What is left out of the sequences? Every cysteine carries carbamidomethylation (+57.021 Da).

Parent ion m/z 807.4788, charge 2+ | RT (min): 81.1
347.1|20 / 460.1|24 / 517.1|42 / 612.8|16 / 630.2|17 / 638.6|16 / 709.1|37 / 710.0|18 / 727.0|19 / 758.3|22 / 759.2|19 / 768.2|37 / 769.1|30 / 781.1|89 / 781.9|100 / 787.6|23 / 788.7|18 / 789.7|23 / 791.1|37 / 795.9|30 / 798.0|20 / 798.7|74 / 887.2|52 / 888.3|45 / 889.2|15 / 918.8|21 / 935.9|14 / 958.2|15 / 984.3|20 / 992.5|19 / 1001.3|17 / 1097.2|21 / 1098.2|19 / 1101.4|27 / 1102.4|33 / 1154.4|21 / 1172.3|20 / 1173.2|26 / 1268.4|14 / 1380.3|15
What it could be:
- AGLSLATIEQLGLLSK: 99%
PTMs: none; Elemental formula: C72H128N18O23; Precursor error: +1.9 ppm; Intensity explained: 28%; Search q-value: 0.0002; Observed mass: 1612.943 Da
Annotation: 347.1 is y3, 460.1 is y4, 517.1 is y5, 630.2 is y6, 758.3 is y7, 798.7 is p-18^2, 887.2 is y8, 984.3 is b10, 1101.4 is y10, 1154.4 is b12

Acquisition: Proteins were cut into peptides with trypsin. These are CID spectra. Fragments were measured at unit resolution, so match them within 0.5 m/z.